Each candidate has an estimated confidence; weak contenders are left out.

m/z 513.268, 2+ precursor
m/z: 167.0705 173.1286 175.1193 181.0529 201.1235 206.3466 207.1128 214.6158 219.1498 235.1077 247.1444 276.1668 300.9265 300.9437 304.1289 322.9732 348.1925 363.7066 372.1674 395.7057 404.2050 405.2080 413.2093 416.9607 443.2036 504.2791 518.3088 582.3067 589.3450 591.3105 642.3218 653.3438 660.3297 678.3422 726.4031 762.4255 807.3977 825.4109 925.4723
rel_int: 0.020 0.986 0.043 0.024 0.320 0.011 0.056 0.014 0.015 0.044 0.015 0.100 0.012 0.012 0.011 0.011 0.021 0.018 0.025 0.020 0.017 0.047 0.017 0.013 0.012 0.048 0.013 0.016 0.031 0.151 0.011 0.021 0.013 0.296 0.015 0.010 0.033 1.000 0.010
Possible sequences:
* TVFSSVETR 99%
Modified residues: none
Molecular formula: C44H72N12O16
Bond coverage: 7 of 8
Neutral mass: 1024.521 Da
Explained peaks: 173.13 (a2); 175.12 (y1); 201.12 (b2); 219.15 (int VF-CO); 247.14 (int VF); 276.17 (y2); 348.19 (b3); 404.21 (y7-H2O²⁺); 405.21 (y3); 413.21 (y7²⁺); 504.28 (y4); 591.31 (y5); 660.33 (y6-H2O); 678.34 (y6); 807.40 (y7-H2O); 825.41 (y7)
Apparently also in the isolation window: AYHALFM(ox)R, charge 2, m/z 512.76; its peaks: 235.11 (b2); 372.17 (b3); 443.20 (b4); 582.31 (y4); 653.34 (y5)

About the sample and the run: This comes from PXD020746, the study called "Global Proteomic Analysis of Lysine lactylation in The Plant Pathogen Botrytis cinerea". Sample conditions: organism: Botrytis cinerea; strain: B05.10; material: mycelium; genotype: wild type; medium: YEPD; extract: anti-lactyllysine enriched tryptic peptides. Protease: trypsin. Peptides were fragmented with HCD and the spectra were recorded on Q Exactive HF.